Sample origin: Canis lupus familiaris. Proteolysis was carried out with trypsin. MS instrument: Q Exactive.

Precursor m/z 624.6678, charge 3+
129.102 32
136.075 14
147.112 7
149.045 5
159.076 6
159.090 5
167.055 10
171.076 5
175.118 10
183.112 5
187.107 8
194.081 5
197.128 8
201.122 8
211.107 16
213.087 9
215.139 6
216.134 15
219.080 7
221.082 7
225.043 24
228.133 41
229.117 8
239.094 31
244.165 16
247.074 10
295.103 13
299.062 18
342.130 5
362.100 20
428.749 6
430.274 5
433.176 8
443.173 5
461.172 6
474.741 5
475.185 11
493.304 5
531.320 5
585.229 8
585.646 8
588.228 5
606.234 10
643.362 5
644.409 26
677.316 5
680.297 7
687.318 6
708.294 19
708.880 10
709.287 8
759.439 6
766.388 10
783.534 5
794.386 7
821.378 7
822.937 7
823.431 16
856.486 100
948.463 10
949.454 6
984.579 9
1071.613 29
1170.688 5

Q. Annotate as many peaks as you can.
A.
| m/z | ion |
|---|---|
| 175.118 | y1 +R |
| 430.274 | y4 +AAL |
| 531.320 | y5 +T |
| 644.409 | y6 +L |
| 759.439 | y7 +D |
| 856.486 | y8 +P |
| 428.749 | y8++ |
| 984.579 | y9 +K |
| 1071.613 | y10 +S |
| 1170.688 | y11 +V |
| 643.362 | y12++ +D |
| 708.880 | y13++ +M |
| 766.388 | y14++ +D |
| 822.937 | y15++ +I |
| 228.133 | b2 +VQ |
| 211.107 | b2-NH3 |
| 362.100 | int. DMD |
| 433.176 | int. MDVS |
| 461.172 | int. DMDV |
| 475.185 | int. IDMD |

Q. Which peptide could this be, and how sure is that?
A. VQIDMDVSKPDLTAALR
Match confidence: confident, 99%

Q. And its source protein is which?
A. Vimentin (VIM, A0A8C0N8E3), residues 254 to 270 (not unique: other genes encoding it, 5).